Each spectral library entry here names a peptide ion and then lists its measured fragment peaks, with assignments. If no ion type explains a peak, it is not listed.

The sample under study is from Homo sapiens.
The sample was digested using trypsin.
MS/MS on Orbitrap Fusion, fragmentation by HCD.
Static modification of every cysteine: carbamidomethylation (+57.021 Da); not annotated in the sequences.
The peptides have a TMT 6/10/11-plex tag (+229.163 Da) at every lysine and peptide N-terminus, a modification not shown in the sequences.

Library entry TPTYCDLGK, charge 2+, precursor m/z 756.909
199.108(32) int(PT),
230.170(599) cleaved tag,
303.223(276) a1,
331.218(665) b1,
376.276(205) y1,
433.297(217) y2,
529.319(57) b3,
546.381(417) y3,
591.805(135) y8^2,
637.227(52) int(PTYCD),
661.411(141) y4,
692.381(49) b4,
747.906(224) parent-H2O^2,
821.439(210) y5,
852.416(42) b5,
967.440(285) b6,
984.502(153) y6,
1080.520(58) b7,
1085.550(81) y7,
1137.544(45) b8,
1182.603(999) y8
Reliability: near certain

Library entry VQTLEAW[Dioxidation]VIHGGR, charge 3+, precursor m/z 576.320
102.055(144) E immonium,
110.071(259) H immonium,
159.091(165) W immonium,
175.119(198) y1,
213.614(396) y4^2,
230.170(207) cleaved tag,
270.156(166) y5^2,
289.162(545) y3,
329.238(126) b1,
426.221(972) y4,
457.296(298) b2,
530.350(112) a3,
539.305(888) y5,
558.346(999) b3,
638.373(378) y6,
671.432(706) b4,
800.473(786) b5,
839.414(147) y7-NH3,
856.443(238) y7,
871.509(350) b6,
927.480(398) y8,
1056.523(361) y9,
1061.588(146) a7,
1089.578(579) b7,
1188.649(255) b8,
1301.737(101) b9
Reliability: very likely

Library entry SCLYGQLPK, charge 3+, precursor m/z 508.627
101.071(19) Q immonium,
136.076(249) Y immonium,
186.087(68) int(GQ),
221.092(22) int(YG),
230.170(109) cleaved tag,
237.168(204) y2^2,
349.150(21) int(YGQ),
376.275(292) y1,
449.238(12) a2,
473.328(999) y2,
477.232(158) b2,
562.322(65) a3,
586.413(58) y3,
590.317(408) b3,
725.385(33) a4,
753.381(196) b4,
754.466(16) y5-NH3,
771.493(25) y5,
810.402(154) b5,
910.466(107) a6,
938.460(374) b6,
1023.545(13) a7,
1051.544(28) b7
Reliability: near certain

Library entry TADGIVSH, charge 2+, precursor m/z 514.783
110.071(345) H immonium,
156.077(899) y1,
187.108(13) int(VS),
225.098(275) y2-H2O,
230.170(98) cleaved tag,
243.109(634) y2,
303.224(15) a1,
324.166(15) y3-H2O,
331.218(42) b1,
342.177(89) y3,
402.255(36) b2,
505.777(56) parent-H2O^2,
512.284(30) y5,
517.282(298) b3,
574.304(485) b4,
659.394(377) a5,
669.380(17) b5-H2O,
687.388(999) b5,
758.462(82) a6,
768.446(13) b6-H2O,
786.457(536) b6,
845.494(60) a7,
855.479(141) b7-H2O,
873.490(310) b7
Reliability: near certain

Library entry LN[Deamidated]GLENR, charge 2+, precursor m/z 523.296
102.055(42) E immonium,
112.087(69) R-NH3 immonium,
158.092(81) y1-NH3,
175.119(335) y1,
230.170(424) cleaved tag,
272.135(125) y2-NH3,
289.162(460) y2,
315.259(134) a1,
343.254(210) b1,
430.286(33) a2,
458.281(914) b2,
514.291(65) parent-H2O^2,
514.783(147) parent-NH3^2,
515.300(111) b3,
571.283(44) y5-NH3,
588.310(999) y5,
600.392(76) a4,
628.387(176) b4,
685.327(57) y6-H2O,
686.310(69) y6-NH3,
703.337(391) y6,
729.433(99) a5,
757.430(361) b5,
843.477(26) a6,
871.472(89) b6
Reliability: near certain

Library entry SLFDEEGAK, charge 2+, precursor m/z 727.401
230.170(999) cleaved tag,
289.208(102) a1,
317.202(432) b1,
376.276(453) y1,
402.290(139) a2,
430.286(383) b2,
447.315(99) y2,
504.335(453) y3,
549.361(53) a3,
577.357(201) b3,
633.378(227) y4,
664.388(52) a4,
692.387(745) b4,
718.397(358) parent-H2O^2,
744.412(97) y5-H2O,
762.420(630) y5,
821.425(227) b5,
877.446(301) y6,
922.474(83) a6,
950.468(302) b6,
1007.489(151) b7,
1024.516(361) y7,
1050.534(59) a8,
1078.525(166) b8,
1137.599(209) y8
Reliability: near certain